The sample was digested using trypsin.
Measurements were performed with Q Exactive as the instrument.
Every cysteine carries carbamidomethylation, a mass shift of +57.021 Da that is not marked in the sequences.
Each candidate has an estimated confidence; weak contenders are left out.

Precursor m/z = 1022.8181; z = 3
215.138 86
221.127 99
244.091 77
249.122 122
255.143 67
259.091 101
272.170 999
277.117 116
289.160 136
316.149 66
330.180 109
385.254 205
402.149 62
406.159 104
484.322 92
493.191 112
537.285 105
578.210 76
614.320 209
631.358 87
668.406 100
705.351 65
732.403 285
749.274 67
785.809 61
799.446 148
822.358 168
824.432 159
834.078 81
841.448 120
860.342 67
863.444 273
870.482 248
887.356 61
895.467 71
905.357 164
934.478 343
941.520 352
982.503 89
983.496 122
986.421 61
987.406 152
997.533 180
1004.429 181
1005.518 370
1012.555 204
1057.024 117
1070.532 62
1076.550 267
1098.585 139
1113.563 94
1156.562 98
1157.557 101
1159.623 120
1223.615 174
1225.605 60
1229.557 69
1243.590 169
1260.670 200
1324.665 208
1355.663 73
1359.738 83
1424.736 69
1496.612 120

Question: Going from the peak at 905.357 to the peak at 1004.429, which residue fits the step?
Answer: Observed difference: 99.072. Matching residue: valine (V). Residue mass: 99.068.

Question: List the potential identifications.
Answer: SLDM(ox)DGNGVVSFEEFVTFAAAMTM(ox)VLPR
Estimated confidence: 0.99
Alternatives: none in contention

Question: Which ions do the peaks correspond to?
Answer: y2 at 272.17 | y3 at 385.25 | y4 at 484.32 | y5 at 631.36 | y6 at 732.40 | y7 at 863.44 | y8 at 934.48 | y9 at 1005.52 | y10 at 1076.55 | y11 at 1223.62 | y12 at 1324.67 | b3 at 316.15 | b5 at 578.21 | b7 at 749.27 | b9 at 905.36 | b10 at 1004.43 | b14 at 1496.61 | y2-NH3 at 255.14 | y6-CH4SO at 668.41 | y7-CH4SO at 799.45 | y8-CH4SO at 870.48 | y9-CH4SO at 941.52 | y10-CH4SO at 1012.56 | y11-CH4SO at 1159.62 | y12-CH4SO at 1260.67 | y13-CH4SO at 1359.74 | b9-H2O at 887.36 | b10-H2O at 986.42 | b10-NH3 at 987.41 | internal-TF-CO at 221.13 | internal-TF at 249.12 | internal-EE at 259.09 | internal-FE at 277.12 | internal-FEE at 406.16 | internal-SFEE at 493.19

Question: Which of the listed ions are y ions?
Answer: y2, y3, y4, y5, y6, y7, y8, y9, y10, y11 and y12.

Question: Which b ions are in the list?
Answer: b3, b5, b7, b9, b10 and b14.

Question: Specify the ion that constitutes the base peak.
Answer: The signal at m/z 272.170 is annotated y2: the last 2 residues (PR), charge 1+.

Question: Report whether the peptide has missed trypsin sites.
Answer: None were missed.